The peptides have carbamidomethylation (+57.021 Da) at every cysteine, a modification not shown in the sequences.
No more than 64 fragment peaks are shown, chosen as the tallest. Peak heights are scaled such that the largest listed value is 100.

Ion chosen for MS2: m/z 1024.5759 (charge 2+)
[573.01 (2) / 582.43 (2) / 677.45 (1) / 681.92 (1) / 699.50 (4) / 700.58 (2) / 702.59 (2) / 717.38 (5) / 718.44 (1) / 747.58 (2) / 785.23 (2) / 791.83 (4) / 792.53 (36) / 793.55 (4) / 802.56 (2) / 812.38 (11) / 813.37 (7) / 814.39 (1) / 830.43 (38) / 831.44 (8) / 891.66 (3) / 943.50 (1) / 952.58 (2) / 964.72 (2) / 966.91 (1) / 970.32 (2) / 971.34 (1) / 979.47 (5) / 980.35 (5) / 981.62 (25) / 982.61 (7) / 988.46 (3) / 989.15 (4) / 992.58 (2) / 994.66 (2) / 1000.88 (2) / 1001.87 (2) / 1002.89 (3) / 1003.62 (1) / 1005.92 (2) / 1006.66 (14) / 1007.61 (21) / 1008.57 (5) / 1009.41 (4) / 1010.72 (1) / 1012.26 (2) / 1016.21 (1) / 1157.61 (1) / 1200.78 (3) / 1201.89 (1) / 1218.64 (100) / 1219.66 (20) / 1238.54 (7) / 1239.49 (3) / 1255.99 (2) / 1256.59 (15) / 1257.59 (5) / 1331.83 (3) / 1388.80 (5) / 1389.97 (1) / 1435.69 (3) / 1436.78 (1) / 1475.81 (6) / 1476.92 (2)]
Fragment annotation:
582.43  y_5
792.53  y_7
891.66  y_8
992.58  y_9
1218.64  y_11
1331.83  y_12
1388.80  y_13
1475.81  y_14
717.38  b_7
830.43  b_8
1157.61  b_11
1256.59  b_12
699.50  b_7-H2O
812.38  b_8-H2O
802.56  a_8
700.58  b_7-H2O 13C
718.44  b_7 13C
793.55  y_7 13C
831.44  b_8 13C
1219.66  y_11 13C
1257.59  b_12 13C
1389.97  y_13 13C
1476.92  y_14 13C
Possible identities:
#1 IAQFLSGIPETVPLSTVNR(+6)	90%
Modifications: a heavy SILAC label on R19
Calculated monoisotopic mass: 2047.1409 Da
Matched intensity: 63%
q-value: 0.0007
Measured neutral mass: 2047.137 Da
Order not fixed by the main ion series: I1-L5, P9-E10, P13-L14, S15-R19

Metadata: Derived from Mus musculus. The protein sample was treated with trypsin for digestion. Acquisition was done on LTQ Orbitrap. Fragment m/z values are accurate only to about 0.5.